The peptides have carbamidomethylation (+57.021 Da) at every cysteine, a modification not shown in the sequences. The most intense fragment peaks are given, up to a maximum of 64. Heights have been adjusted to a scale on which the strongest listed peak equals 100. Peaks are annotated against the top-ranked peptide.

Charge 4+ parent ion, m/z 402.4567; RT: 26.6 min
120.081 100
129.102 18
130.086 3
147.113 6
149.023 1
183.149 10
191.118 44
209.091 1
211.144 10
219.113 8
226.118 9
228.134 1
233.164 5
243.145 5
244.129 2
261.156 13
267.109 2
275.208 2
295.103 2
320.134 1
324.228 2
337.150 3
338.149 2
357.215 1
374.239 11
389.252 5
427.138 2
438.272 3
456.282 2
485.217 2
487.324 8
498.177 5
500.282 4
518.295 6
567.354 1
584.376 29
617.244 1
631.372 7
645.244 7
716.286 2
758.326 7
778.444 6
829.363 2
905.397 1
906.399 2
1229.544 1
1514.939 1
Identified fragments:
imm F 120.081
y1-H2O 129.102
y1-NH3 130.086
y1 147.113
int. AF-CO 191.118
int. AF 219.113
int. NK 243.145
int. EH 267.109
y2 275.208
int. EHA-H2O 320.134
int. EHA 338.149
y3 389.252
int. CEH 427.138
int. EHAF 485.217
b4 498.177
y4-H2O 500.282
y4 518.295
y5 631.372
b6 716.286
y6 778.444
b7 829.363
Best match: ACEHAFLFLENKK
Probability: 99%
Modified residues: only the fixed ones
Elemental formula: C73H111N19O20S
Backbone bonds with an ion: 8 of 12
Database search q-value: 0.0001
Precursor neutral mass: 1605.798 Da

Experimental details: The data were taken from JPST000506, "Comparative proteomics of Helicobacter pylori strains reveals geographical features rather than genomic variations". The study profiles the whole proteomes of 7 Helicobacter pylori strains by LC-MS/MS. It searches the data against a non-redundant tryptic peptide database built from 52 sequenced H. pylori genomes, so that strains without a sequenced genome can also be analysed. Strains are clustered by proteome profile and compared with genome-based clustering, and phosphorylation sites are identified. The sample: organism: Helicobacter pylori. Digestion: trypsin.